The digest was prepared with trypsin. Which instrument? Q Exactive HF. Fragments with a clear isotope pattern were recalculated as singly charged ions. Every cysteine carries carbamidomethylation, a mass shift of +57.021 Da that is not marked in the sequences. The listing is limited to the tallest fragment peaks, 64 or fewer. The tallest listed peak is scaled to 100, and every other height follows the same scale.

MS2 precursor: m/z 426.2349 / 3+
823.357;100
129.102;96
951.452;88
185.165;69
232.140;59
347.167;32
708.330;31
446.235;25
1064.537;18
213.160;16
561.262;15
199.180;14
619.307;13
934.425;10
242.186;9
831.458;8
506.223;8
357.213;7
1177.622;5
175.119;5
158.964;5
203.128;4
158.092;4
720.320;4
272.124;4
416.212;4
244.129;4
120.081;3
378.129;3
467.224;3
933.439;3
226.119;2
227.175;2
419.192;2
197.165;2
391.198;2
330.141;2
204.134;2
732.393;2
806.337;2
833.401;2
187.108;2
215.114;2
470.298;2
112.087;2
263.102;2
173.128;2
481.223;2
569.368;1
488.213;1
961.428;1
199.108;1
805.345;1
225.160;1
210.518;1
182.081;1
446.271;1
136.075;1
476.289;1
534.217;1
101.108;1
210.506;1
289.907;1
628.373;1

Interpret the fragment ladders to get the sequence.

The precursor at m/z 426.2349, charge 3+, has a neutral mass of 1275.683 Da.

Reading the y ions from the C-terminus, with water plus a proton (19.018) as the start:
y1 175.119: +156.101 = R
y2 232.140: +57.021 = G
y3 347.167: +115.027 = D
y4 446.235: +99.068 = V
y5 561.262: +115.027 = D
y6 708.330: +147.068 = F
y7 823.357: +115.027 = D
y8 951.452: +128.095 = K
y9 1064.537: +113.085 = L/I
y10 1177.622: +113.085 = L/I
Subtracting the last y ion from MH+: 99.07 = V

With a proton (1.007) as the starting point, the b ladder from the N-terminus reads:
b2 213.160: +212.153 = a gap consistent with L/I + V
b? 569.368: +356.208 = residues left unassigned
b? 831.458: +262.090 = a gap consistent with D + F, or M + M

The peptide matched here is VIIKDFDVDGR; its mass is calculated as 1275.682 Da. These steps cannot tell L from I.

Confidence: firm
Ions assigned: 101.108 -> imm. K, 112.087 -> imm. R-NH3, 120.081 -> imm. F, 158.092 -> y(1)-NH3, 175.119 -> y(1), 185.165 -> a(2), 199.180 -> int(II-CO), 213.160 -> b(2), 215.114 -> y(2)-NH3, 227.175 -> int(II), 232.140 -> y(2), 242.186 -> int(IK), 244.129 -> int(KD), 263.102 -> int(DF), 272.124 -> int(VDG), 330.141 -> y(3)-NH3, 347.167 -> y(3), 357.213 -> int(IKD), 378.129 -> int(DFD), 391.198 -> int(KDF), 446.235 -> y(4), 467.224 -> y(8)-H2O^2+, 470.298 -> int(IIKD), 506.223 -> int(KDFD), 561.262 -> y(5), 569.368 -> b(5), 708.330 -> y(6), 805.345 -> y(7)-H2O, 806.337 -> y(7)-NH3, 823.357 -> y(7), 831.458 -> b(7), 933.439 -> y(8)-H2O, 934.425 -> y(8)-NH3, 951.452 -> y(8), 1064.537 -> y(9), 1177.622 -> y(10)